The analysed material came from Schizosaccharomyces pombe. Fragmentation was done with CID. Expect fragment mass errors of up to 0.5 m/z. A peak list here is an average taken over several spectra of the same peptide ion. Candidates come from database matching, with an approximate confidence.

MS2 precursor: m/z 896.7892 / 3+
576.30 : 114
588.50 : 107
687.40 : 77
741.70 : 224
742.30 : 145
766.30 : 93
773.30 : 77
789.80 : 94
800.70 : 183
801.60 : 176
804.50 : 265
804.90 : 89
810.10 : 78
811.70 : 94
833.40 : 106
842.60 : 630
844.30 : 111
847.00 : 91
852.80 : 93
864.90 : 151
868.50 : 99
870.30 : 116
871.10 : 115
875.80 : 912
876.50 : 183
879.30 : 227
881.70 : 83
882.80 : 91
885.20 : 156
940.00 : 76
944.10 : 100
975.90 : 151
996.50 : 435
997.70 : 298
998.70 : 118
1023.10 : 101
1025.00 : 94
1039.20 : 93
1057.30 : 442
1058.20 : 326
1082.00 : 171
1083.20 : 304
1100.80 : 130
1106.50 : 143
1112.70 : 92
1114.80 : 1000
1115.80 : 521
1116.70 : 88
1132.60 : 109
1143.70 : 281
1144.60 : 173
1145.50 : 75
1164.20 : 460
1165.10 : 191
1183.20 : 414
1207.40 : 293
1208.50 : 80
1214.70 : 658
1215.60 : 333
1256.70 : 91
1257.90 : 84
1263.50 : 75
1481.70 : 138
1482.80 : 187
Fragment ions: y18(2+) (1114.80), y20(2+) (1214.70), y21(3+) (842.60), y19(2+) (1164.20), y17(2+) (1057.30), y8 (996.50), b10 (1207.40), y9 (1143.70), y12(2+) (741.70), y9 isotope (1144.60), y16(2+) (975.90), y12 (1481.70), b5 (576.30), y4 (588.50), y10 (1256.70), b14(2+) (847.00), b10 isotope (1208.50), y5 (687.40), b13(2+) (773.30), y21(2+) (1263.50)
Putative peptide: YPTVDYM[Oxidation]LAHPQIFPVLVSYYR
Chance of being right: 99%
Calculated monoisotopic mass: 2687.3458 Da
Share of listed intensity explained: 42%
Cleavages seen: 12 of 21
From protein: Mo25-like protein (pmo25, Q9P7Q8)
Location: 110-131
Organism: Schizosaccharomyces pombe
Order not shown by the fragments: M7-H10, P11-Q12, P15-L17, S19-R22